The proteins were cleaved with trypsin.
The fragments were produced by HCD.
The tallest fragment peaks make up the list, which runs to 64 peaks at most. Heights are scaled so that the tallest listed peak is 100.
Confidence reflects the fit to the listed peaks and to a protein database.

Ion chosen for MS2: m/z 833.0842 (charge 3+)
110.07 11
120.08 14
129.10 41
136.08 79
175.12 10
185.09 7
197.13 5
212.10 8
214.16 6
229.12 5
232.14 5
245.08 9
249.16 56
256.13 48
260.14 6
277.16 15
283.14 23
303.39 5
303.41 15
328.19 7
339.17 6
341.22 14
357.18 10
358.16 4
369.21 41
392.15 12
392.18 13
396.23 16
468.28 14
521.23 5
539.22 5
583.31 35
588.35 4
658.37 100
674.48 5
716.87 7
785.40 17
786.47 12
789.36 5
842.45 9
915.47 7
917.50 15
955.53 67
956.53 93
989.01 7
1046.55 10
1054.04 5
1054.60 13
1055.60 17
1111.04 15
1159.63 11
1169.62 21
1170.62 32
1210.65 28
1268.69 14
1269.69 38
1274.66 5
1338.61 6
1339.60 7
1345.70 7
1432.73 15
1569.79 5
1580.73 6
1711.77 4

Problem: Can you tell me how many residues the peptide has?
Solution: Number of residues: 20.

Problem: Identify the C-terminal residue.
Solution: It is arginine (R).

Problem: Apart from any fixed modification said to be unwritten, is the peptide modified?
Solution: No modifications to list.

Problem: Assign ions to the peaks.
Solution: 175.12: y1 +R | 658.37: y5 | 786.47: y6 +K | 917.50: y7 +M | 1046.55: y8 +E | 1159.63: y9 +L | 1274.66: y10 +D | 1345.70: y11 +A | 1432.73: y12 +S | 716.87: y12(2+) | 1569.79: y13 +H | 785.40: y13(2+) | 915.47: y15(2+) +FL | 989.01: y16(2+) +F | 1111.04: y18(2+) +DE | 277.16: b2 +YL | 392.18: b3 +D | 521.23: b4 +E | 1338.61: b11 | 1580.73: b13 +LE | 1711.77: b14 +M | 249.16: a2 | 358.16: int. LDE | 392.15: int. DEF | 539.22: int. DEFF | 110.07: imm. H | 120.08: imm. F | 136.08: imm. Y | 1339.60: b11 isotope

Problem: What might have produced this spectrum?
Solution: YLDEFFLHSADLEMKPSLWR (very strong)

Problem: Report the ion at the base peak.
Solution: m/z: 658.37 | Ion: y5 | Description: the last 5 residues (PSLWR), charge 1+

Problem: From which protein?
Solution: Probable cytochrome P450 12a5, mitochondrial (Cyp12a5, Q9VE01), residues 243 to 262.